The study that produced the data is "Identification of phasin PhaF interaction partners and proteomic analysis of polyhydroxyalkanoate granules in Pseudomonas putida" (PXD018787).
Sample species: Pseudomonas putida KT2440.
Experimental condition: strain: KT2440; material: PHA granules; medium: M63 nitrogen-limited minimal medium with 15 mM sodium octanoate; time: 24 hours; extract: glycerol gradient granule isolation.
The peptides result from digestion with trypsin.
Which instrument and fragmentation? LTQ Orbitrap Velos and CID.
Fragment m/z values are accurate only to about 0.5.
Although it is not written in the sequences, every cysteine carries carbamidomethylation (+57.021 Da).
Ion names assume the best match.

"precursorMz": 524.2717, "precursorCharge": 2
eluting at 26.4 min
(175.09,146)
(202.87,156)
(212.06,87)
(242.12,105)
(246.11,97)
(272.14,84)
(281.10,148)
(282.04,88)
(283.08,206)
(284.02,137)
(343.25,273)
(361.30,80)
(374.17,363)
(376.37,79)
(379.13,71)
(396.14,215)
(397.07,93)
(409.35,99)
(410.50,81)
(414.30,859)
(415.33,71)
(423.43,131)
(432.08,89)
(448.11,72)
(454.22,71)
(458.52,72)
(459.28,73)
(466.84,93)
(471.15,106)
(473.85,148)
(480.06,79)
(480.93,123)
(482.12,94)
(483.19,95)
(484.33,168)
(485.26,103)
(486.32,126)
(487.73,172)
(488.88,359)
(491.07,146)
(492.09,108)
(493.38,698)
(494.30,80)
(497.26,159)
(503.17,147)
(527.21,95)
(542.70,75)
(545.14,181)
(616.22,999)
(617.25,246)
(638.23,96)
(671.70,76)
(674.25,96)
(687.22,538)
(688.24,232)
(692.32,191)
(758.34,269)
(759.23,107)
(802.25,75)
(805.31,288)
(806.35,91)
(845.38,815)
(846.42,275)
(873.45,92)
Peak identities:
- 175.09: y1
- 246.11: y2
- 272.14: b3-18
- 374.17: y3
- 432.08: b5
- 473.85: y9(2+)
- 503.17: y4
- 527.21: b6-18
- 545.14: b6
- 616.22: y5
- 617.25: y5 13C
- 674.25: b7
- 687.22: y6
- 688.24: y6 13C
- 758.34: y7
- 759.23: y7 13C
- 802.25: b8
- 845.38: y8
- 846.42: y8 13C
- 873.45: b9
Rank 1: TTSAALEQAR, 99%
Mods: none; Monoisotopic mass: 1046.5356 Da; Precursor mass error: -6.5 ppm; Bonds covered: 9 of 9; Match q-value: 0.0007; Source protein: Efflux membrane fusion protein, RND family (PP_5174, Q88CK6); Residues whose order the peaks leave open: none